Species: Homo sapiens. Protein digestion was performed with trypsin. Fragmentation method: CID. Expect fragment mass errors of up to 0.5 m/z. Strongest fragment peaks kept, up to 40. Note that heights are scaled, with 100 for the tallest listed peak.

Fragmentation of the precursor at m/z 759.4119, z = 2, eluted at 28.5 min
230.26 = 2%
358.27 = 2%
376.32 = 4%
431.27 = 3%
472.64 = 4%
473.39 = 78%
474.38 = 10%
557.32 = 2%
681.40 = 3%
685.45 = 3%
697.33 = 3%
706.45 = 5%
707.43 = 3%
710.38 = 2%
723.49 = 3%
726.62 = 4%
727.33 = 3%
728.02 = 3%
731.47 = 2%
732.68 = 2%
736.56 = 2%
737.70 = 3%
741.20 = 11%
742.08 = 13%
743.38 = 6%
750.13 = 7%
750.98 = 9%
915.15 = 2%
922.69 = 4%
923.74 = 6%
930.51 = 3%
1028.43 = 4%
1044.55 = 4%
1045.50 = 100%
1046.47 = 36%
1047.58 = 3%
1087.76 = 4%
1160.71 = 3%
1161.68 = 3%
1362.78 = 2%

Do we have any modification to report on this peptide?
Affirmative: a TMT 6/10/11-plex tag on the N-terminus and a TMT 6/10/11-plex tag on K9.

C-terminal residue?
Lysine (K).

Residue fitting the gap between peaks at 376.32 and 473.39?
The gap amounts to 97.07; the matching residue is proline (P) at residue mass 97.05.

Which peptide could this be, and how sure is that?
1) [+229.1629]-QAQQNMDPK[+229.1629] | 0.99

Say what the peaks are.
ion	m/z
y1+	376.32
y2+	473.39
y2+ isotope	474.38
b3+	557.32
b4+	685.45
b6+	930.51
b7-NH3+	1028.43
b7+	1045.50
b7+ isotope	1046.47
y8+	1160.71
y8+ isotope	1161.68